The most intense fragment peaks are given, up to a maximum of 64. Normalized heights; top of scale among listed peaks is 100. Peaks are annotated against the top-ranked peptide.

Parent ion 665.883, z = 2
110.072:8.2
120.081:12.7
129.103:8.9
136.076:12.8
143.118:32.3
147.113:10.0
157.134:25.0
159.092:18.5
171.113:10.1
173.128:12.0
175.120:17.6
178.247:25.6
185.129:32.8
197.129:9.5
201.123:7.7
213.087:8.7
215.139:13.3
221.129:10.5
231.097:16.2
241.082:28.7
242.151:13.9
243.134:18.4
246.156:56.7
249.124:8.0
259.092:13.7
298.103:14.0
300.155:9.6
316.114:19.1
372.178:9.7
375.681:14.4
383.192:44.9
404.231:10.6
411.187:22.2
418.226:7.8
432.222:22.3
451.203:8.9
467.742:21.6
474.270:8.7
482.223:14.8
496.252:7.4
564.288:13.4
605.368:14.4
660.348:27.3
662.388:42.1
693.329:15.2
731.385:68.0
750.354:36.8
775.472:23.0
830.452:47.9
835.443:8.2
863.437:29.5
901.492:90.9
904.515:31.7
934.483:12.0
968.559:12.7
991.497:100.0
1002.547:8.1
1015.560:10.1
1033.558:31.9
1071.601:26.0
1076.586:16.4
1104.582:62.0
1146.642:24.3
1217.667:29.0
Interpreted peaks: 662.388 is y6, 185.129 is b2, 1033.558 is y9, 904.515 is y8, 157.134 is a2, 1146.642 is y10, 775.472 is y7, 605.368 is y5, 120.081 is imm(F), 147.113 is y1, 129.103 is y1-H2O
Proposed peptide: LALEELGPTFIK, 0.99
Modified residues: none | Molecular formula: C63H103N13O18 | Cleavages seen: 7 of 11 | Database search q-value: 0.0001 | Order not fixed by the main ion series: L1-A2, P8-I11
Another precursor seems to contribute: EEGIAVAWLDAR (2+), giving 175.120 is y1, 246.156 is y2, 259.092 is b2, 316.114 is b3, 474.270 is y4, 660.348 is y5, 731.385 is y6, 830.452 is y7, 901.492 is y8, 1071.601 is y10

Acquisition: The origin of the sample is Moorella thermoacetica ATCC 39073. Digested with trypsin. For these measurements the instrument was Orbitrap Fusion Lumos and fragmentation was done by HCD.